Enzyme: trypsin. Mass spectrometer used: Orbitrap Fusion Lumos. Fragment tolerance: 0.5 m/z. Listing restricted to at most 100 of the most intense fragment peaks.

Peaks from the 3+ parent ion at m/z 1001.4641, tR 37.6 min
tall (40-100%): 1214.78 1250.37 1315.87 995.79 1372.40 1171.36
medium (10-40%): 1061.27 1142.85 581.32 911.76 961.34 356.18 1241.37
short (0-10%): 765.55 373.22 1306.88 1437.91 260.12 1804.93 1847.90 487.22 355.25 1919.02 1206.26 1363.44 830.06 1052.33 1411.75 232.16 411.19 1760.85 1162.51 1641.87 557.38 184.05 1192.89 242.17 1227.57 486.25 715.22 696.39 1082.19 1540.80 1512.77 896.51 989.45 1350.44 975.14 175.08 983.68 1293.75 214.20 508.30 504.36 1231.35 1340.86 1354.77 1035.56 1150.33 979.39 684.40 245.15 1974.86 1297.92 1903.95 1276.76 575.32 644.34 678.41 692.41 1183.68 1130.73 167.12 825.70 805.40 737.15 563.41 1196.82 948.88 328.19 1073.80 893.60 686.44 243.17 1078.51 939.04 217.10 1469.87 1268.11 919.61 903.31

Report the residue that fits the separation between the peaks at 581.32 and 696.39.
The separation is 115.07, consistent with aspartate (D) at residue mass 115.03.

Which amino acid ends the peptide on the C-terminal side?
Arginine [R].

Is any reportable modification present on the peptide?
No, none to report.

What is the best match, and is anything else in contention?
QMLMASGYEAVYETGTAFRAEDFATSR
Confidence: secure, 99%

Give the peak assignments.
y1 (175.08), a2 (232.16), b2-18 (242.17), b2 (260.12), b3-18 (355.25), b3-17 (356.18), b3 (373.22), b4-18 (486.25), b4-17 (487.22), b5-18 (557.38), y5 (581.32), y6 (696.39), y13^2 (715.22), y14^2 (765.55), y15^2 (830.06), y8 (896.51), y16^2 (911.76), y17^2 (961.34), precursor-18^3 (995.79), y19^2 (1061.27), y20^2 (1142.85), y21^2 (1171.36), y22^2 (1214.78), y23-18^2 (1241.37), y23^2 (1250.37), y24^2 (1315.87), y25^2 (1372.40), y13-17 (1411.75), y26^2 (1437.91), y14-17 (1512.77)

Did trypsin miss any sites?
1: after R19.